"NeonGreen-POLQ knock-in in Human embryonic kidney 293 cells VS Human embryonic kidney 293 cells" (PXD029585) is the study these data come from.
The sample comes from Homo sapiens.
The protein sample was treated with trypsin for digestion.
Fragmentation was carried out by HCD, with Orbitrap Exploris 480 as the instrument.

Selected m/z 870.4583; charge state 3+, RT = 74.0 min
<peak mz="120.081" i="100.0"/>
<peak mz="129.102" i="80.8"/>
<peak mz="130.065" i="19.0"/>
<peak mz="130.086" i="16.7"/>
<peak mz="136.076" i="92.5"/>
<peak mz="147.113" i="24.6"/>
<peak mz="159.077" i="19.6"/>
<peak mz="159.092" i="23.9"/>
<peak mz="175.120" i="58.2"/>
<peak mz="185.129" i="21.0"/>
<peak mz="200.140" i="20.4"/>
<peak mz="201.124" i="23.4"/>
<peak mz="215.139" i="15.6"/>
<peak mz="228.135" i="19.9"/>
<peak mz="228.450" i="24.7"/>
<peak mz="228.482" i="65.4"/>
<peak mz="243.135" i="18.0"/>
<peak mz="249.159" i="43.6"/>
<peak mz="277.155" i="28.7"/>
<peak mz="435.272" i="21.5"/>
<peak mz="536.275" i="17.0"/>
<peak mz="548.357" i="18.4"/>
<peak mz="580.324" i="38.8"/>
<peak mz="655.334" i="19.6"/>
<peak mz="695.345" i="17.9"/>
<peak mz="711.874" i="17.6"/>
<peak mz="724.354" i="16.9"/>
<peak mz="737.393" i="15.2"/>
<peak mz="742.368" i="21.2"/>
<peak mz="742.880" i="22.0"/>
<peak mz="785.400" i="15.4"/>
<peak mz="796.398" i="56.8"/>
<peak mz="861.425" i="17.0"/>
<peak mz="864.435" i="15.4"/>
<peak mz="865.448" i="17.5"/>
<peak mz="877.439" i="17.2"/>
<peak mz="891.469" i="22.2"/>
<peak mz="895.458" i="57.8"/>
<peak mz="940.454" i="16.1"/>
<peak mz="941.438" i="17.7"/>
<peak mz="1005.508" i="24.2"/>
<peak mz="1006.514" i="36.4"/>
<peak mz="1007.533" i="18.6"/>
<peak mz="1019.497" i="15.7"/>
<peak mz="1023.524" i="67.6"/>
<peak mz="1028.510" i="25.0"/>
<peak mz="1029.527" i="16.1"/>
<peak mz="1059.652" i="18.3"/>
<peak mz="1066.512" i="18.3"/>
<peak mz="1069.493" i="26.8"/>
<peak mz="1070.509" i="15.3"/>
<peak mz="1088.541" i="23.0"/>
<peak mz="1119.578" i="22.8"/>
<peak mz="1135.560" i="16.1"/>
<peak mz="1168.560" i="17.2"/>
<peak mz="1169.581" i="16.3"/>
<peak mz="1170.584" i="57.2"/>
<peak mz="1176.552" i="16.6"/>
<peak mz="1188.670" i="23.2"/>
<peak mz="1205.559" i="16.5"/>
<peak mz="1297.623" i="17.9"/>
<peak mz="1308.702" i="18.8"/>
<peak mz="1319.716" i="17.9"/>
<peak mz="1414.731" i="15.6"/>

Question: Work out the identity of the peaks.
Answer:
* 120.081 = imm. F
* 129.102 = y1-H2O
* 130.086 = y1-NH3
* 136.076 = imm. Y
* 147.113 = y1
* 185.129 = b2
* 200.140 = int NL-CO
* 201.124 = int VT
* 215.139 = int IE-CO
* 228.135 = int NL
* 243.135 = int IE
* 435.272 = b4
* 548.357 = b5
* 580.324 = y4
* 655.334 = b11-NH3²⁺
* 695.345 = y5
* 711.874 = b12-NH3²⁺
* 785.400 = b13-NH3²⁺
* 796.398 = y6
* 895.458 = y7
* 1005.508 = y8-H2O
* 1023.524 = y8
* 1170.584 = y9

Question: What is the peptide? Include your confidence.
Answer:
1. IALHIEKEMFNLFQVTDNRYK (99%)

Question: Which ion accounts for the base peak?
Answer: m/z 120.081 corresponds to imm. F, i.e. the immonium ion of phenylalanine.

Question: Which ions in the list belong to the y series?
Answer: y1, y4, y5, y6, y7, y8 and y9.